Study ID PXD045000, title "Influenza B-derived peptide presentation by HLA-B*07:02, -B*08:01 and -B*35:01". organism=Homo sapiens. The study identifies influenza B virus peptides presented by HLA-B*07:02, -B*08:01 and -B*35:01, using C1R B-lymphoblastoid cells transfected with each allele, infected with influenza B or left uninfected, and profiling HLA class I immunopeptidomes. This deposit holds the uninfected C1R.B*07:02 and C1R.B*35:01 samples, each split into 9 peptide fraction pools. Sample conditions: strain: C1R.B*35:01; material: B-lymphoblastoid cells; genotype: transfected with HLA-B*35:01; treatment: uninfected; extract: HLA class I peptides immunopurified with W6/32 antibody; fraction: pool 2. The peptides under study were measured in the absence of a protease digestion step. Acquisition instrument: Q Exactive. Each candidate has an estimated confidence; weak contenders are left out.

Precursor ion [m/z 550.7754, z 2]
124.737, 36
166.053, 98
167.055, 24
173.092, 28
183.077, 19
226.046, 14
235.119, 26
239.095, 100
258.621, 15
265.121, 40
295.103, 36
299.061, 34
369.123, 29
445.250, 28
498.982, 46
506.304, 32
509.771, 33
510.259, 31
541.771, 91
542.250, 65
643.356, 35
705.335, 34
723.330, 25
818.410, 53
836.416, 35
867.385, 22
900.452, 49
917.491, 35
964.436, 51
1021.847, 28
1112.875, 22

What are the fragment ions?
m/z 166.053: y(1) +M[+15.9949]
m/z 265.121: y(2) +V
m/z 506.304: y(4) +KI
m/z 643.356: y(5) +H
m/z 900.452: y(7) +EQ
m/z 723.330: b(6)
m/z 836.416: b(7) +I
m/z 183.077: b(2)-H2O
m/z 705.335: b(6)-H2O
m/z 818.410: b(7)-H2O
m/z 917.491: b(8)-H2O
m/z 173.092: a(2)
m/z 541.771: precursor-H2O++
m/z 542.250: precursor-NH3++
m/z 167.055: y(1) iso1

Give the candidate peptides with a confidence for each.
  EAEQHKIVM[+15.9949]: firm

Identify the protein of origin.
NF-kappa-B essential modulator (IKBKG, Q9Y6K9), residues 287 to 295.

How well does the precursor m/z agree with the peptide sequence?
Against the calculated m/z of 550.7739, the error is +2.8 ppm.

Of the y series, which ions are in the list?
y1, y2, y4, y5 and y7.

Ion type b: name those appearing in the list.
b6 and b7.